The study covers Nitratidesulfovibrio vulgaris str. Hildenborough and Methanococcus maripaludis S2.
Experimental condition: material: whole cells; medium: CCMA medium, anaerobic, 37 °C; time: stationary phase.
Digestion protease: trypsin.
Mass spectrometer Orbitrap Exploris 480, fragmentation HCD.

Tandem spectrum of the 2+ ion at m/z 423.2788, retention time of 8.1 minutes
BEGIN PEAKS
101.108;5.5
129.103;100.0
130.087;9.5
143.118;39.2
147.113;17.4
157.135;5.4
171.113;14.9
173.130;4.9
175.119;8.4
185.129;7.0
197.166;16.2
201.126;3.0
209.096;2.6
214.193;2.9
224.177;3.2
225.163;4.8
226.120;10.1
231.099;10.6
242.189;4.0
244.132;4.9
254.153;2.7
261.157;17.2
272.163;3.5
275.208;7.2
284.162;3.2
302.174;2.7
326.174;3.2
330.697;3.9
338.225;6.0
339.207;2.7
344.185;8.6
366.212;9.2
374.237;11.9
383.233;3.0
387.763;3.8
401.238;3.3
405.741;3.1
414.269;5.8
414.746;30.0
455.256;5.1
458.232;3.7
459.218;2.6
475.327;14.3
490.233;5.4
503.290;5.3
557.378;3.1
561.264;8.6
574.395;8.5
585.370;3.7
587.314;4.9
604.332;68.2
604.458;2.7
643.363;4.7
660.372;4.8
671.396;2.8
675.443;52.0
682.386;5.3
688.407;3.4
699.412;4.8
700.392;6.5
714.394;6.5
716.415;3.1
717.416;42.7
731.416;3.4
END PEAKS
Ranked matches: {"AVTVTVKK": "99%"}
Modifications: none | Chemical formula: C38H72N10O11 | Cleavages seen: 6 of 7 | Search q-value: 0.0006 | Protein match: Peptidase, M23/M37 family (DVU_1851, Q72AY9) | Taxon: Nitratidesulfovibrio vulgaris | Neutral mass: 844.543 Da | Order not shown by the fragments: T5-V6
Annotation: 147.113 y1, 275.208 y2, 475.327 y4, 574.395 y5, 675.443 y6, 338.225 y6++, 387.763 y7++, 171.113 b2, 272.163 b3, 129.103 y1-H2O, 130.087 y1-NH3, 254.153 b3-H2O, 143.118 a2, 414.269 prec-H2O++, 284.162 int(TVT-H2O), 302.174 int(TVT), 101.108 imm. K